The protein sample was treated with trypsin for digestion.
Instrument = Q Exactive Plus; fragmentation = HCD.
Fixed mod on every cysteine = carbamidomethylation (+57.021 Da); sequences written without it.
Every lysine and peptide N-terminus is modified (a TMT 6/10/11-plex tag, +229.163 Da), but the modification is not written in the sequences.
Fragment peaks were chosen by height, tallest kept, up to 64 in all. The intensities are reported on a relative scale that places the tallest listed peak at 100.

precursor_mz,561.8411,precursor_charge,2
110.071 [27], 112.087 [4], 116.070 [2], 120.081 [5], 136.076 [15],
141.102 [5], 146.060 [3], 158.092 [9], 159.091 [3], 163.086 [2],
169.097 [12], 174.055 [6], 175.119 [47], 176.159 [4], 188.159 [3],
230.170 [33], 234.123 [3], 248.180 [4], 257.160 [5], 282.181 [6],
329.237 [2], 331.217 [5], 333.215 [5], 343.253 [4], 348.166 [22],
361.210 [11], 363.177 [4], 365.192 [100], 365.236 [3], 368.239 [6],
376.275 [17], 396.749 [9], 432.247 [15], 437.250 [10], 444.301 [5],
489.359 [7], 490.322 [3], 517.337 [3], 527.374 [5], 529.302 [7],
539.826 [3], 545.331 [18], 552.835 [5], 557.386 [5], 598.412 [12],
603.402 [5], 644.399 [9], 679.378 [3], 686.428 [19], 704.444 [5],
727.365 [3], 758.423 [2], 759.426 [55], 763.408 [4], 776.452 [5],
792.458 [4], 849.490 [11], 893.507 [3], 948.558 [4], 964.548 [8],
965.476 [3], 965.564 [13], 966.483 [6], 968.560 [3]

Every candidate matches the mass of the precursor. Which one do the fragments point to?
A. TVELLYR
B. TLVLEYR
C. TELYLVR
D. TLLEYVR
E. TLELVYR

D fits best. b and y ions matched: 4 for A, 6 for B, 5 for C, 10 for D and 8 for E.

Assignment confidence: very high
Annotated peaks:
175.119: y1
230.170: cleaved tag
686.428: b4
136.076: Y immonium
849.490: b5
437.250: y3
158.092: y1-NH3
557.386: b3
331.217: b1
552.835: p-H2O 2+
444.301: b2
257.160: y2-NH3
948.558: b6
112.087: R-NH3 immonium
792.458: y6
679.378: y5